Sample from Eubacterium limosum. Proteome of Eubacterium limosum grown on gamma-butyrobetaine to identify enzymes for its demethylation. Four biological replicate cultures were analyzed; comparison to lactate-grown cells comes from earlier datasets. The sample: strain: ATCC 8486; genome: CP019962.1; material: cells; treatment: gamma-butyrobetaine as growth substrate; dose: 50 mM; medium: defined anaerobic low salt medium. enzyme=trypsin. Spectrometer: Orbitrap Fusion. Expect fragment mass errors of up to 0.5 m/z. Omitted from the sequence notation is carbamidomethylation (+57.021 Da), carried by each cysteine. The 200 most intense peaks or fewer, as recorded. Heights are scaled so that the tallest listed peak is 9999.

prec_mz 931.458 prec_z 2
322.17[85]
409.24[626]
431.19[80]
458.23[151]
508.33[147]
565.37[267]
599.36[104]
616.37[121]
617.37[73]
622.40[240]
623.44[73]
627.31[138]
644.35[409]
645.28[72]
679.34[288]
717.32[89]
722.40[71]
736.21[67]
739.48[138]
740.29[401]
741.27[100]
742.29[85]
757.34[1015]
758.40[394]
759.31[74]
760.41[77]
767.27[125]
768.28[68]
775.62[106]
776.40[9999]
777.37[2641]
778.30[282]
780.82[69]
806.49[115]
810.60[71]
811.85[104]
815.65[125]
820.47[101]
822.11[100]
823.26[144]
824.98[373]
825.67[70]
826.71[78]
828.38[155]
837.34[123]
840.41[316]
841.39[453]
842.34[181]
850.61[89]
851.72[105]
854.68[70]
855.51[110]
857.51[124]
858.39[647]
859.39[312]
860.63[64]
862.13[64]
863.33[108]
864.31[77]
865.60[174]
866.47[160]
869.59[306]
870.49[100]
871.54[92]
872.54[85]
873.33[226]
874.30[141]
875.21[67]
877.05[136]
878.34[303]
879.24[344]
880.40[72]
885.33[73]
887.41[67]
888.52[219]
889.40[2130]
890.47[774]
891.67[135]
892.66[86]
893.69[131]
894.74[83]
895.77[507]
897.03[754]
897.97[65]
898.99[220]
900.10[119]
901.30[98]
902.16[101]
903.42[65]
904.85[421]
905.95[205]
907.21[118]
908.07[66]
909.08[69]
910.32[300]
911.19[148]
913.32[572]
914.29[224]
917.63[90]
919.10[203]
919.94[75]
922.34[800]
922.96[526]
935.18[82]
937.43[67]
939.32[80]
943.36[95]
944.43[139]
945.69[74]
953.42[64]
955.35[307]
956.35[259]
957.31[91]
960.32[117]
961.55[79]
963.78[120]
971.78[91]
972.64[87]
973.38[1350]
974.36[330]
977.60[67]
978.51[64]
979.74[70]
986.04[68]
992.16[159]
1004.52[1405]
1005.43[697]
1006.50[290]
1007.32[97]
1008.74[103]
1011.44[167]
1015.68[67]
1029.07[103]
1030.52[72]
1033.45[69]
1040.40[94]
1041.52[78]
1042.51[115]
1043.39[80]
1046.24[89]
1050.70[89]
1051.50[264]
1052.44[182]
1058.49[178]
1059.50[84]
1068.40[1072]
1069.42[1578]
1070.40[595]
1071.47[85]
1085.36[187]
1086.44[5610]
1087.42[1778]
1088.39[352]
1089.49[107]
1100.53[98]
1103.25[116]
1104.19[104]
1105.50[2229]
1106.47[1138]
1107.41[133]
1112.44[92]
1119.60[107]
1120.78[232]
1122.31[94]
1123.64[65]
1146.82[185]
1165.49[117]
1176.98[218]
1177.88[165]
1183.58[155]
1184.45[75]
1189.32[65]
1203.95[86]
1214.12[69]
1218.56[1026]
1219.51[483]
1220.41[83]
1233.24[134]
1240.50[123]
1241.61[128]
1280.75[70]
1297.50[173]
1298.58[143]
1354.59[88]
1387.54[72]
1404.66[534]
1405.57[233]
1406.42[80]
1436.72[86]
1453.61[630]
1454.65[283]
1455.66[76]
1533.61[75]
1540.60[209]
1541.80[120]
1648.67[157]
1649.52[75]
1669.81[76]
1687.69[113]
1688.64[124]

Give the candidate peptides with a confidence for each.
NVDEWLTDLPGGGVSFR (high)

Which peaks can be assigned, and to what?
409.24 [y3] | 565.37 [y5] | 622.40 [y6] | 679.34 [y7] | 776.40 [y8] | 889.40 [y9] | 1004.52 [y10] | 1105.50 [y11] | 1218.56 [y12] | 1404.66 [y13] | 824.98 [y15++] | 644.35 [b5] | 757.34 [b6] | 858.39 [b7] | 973.38 [b8] | 1086.44 [b9] | 1453.61 [b14] | 1540.60 [b15] | 740.29 [b6-NH3] | 840.41 [b7-H2O] | 841.39 [b7-NH3] | 955.35 [b8-H2O] | 1068.40 [b9-H2O] | 1069.42 [b9-NH3] | 922.34 [parent-H2O++] | 623.44 [y6 M+1] | 645.28 [b5 M+1] | 741.27 [b6-NH3 M+1] | 777.37 [y8 M+1] | 842.34 [b7-NH3 M+1] | 859.39 [b7 M+1] | 890.47 [y9 M+1] | 974.36 [b8 M+1] | 1005.43 [y10 M+1] | 1070.40 [b9-NH3 M+1] | 1087.42 [b9 M+1] | 1106.47 [y11 M+1] | 1219.51 [y12 M+1] | 1405.57 [y13 M+1] | 1454.65 [b14 M+1] | 1541.80 [b15 M+1]

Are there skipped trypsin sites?
It has none.